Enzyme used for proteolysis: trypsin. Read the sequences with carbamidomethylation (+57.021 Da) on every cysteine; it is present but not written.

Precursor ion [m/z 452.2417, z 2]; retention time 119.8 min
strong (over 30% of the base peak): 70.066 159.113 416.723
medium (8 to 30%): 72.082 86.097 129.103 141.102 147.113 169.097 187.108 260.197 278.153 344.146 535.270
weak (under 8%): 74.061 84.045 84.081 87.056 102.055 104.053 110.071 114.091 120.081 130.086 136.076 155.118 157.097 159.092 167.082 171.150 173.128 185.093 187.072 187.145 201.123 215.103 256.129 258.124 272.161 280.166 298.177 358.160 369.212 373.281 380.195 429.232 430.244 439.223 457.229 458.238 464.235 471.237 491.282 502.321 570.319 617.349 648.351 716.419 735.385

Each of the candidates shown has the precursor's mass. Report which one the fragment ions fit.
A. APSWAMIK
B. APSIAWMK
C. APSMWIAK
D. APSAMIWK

It's B: APSIAWMK.

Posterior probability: 99%
Labelled peaks:
- 70.066: immonium P
- 416.723: y7++
- 141.102: a2
- 86.097: immonium L/I
- 147.113: y1
- 535.270: y4
- 169.097: b2
- 129.103: y1-H2O
- 278.153: y2
- 130.086: y1-NH3
- 185.093: int(PS)
- 84.081: immonium K-NH3
- 173.128: int(SI-CO)
- 458.238: int(SIAW)
- 464.235: y3
- 159.092: immonium W
- 157.097: int(PS-CO)
- 648.351: y5
- 369.212: b4
- 258.124: int(AW)
- 256.129: b3
- 735.385: y6
- 280.166: int(PSI-H2O)
- 272.161: int(SIA)
- 298.177: int(PSI)
- 167.082: int(PS-H2O)
- 201.123: int(SI)
- 104.053: immonium M
Another precursor seems to contribute: SVVDEIIK, charge 2, m/z 451.76; its peaks: b2 187.108, y2 260.197, y3 373.281, y4 502.321, y5 617.349, y6 716.419